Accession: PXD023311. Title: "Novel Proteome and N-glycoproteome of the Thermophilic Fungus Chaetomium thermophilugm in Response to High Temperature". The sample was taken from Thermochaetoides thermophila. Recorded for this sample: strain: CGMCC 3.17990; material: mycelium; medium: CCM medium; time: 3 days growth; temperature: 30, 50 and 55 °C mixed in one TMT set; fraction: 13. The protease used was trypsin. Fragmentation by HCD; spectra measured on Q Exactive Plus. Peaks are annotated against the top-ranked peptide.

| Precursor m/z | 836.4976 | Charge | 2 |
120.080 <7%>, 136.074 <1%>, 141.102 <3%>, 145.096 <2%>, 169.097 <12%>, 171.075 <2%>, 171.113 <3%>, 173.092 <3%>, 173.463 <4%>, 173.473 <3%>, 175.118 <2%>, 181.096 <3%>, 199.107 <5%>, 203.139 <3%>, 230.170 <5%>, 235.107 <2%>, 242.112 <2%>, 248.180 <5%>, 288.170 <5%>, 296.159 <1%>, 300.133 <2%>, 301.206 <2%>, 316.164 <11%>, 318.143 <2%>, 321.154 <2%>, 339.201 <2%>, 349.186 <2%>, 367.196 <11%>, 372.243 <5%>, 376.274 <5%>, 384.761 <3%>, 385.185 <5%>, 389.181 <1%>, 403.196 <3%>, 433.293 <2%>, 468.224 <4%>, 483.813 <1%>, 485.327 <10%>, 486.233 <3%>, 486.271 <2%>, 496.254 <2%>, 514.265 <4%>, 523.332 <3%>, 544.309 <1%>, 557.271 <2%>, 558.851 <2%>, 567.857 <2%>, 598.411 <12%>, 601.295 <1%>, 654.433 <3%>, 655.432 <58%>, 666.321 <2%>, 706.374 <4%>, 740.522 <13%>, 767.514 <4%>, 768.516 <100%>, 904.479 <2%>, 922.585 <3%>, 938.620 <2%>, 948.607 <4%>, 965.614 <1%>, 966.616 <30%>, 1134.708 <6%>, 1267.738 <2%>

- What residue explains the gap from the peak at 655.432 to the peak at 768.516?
  The interval measures 113.084 and matches leucine or isoleucine (L/I), residue mass 113.084.

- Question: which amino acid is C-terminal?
  Leucine or isoleucine [L/I].

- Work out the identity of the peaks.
  y(2): 203.139
y(7): 706.374
y(9): 904.479
b(1): 301.206
b(2): 372.243
b(3): 485.327
b(4): 598.411
b(5): 655.432
b(6): 768.516
b(8): 966.616
b(10): 1134.708
b(8)-H2O: 948.607
a(6): 740.522
a(8): 938.620
internal PA-CO: 141.102
internal TA-CO: 145.096
internal PA: 169.097
internal LG: 171.113
internal TA: 173.092
internal PT-H2O: 181.096
internal PT: 199.107
internal FS: 235.107
internal PTP: 296.159
internal PAF: 316.164
internal PTPA: 367.196
internal PAFS: 403.196
internal PTPAF: 514.265
internal PTPAFS: 601.295
immonium F: 120.080
intact tag: 230.170

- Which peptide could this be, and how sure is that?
  (tmt)-AALLGIPTPAFSTAL - very high, 99%

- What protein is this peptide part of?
  6-phosphogluconate dehydrogenase, decarboxylating (CTHT_0060270, G0SEZ8, Chaetomium thermophilum), residues 451 to 465.

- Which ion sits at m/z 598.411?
  The signal at m/z 598.411 corresponds to b(4), namely the first 4 residues (AALL), charge 1+.

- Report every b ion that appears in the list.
  b1, b2, b3, b4, b5, b6, b8 and b10.

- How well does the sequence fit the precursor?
  The m/z calculates to 836.4978, so the error is -0.2 ppm.